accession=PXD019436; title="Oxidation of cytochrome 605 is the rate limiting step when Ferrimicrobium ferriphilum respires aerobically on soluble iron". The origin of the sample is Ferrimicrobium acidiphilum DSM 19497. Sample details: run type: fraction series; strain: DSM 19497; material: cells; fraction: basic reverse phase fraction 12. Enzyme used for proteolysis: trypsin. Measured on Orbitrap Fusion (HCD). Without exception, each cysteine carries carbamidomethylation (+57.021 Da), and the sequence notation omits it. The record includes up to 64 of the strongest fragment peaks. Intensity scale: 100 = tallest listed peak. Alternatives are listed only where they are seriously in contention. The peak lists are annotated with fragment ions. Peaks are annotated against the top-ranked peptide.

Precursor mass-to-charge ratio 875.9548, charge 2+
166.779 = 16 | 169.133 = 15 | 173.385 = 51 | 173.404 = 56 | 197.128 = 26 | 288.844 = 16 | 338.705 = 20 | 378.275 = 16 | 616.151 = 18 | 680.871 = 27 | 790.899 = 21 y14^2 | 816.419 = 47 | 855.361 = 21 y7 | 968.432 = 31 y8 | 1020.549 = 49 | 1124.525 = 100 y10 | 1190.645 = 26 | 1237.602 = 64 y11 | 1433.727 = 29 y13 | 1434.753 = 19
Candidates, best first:
  GIFPVIGVIDESGYQ(+0.98)R [moderate, 80%]
Measured neutral mass: 1749.895 Da